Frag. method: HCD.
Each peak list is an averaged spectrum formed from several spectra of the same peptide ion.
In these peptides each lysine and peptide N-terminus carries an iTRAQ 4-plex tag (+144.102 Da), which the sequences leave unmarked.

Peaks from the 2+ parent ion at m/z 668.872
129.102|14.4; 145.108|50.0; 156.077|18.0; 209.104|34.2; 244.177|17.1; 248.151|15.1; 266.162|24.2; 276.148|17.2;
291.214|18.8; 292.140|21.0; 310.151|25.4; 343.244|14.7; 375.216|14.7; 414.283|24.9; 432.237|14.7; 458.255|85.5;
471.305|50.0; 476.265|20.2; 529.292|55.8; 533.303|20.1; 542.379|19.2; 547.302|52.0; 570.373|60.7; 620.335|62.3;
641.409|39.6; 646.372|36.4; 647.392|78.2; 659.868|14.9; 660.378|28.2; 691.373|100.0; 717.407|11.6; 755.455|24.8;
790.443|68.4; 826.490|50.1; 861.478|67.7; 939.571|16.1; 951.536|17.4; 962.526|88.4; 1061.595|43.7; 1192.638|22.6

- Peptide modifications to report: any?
  No reportable modification.

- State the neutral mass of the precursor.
  First m/z − 1.00728, then × 2: 1335.729 Da.

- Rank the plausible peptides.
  {"MVTAVASALSSR": 0.99}

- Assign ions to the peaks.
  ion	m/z
intact tag	145.108
b1	276.148
b2	375.216
b3-H2O	458.255
b3	476.265
b4-H2O	529.292
y5	533.303
b4	547.302
y6	620.335
b5	646.372
precursor-H2O 2+	659.868
y7	691.373
b6	717.407
y8	790.443
y9	861.478
y10	962.526
y11	1061.595

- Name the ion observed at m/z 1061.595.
  Ion y11 is the peak at m/z 1061.595: the last 11 residues (VTAVASALSSR), charge 1+.

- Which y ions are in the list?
  y5, y6, y7, y8, y9, y10 and y11.

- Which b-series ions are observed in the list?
  b1, b2, b3, b4, b5 and b6.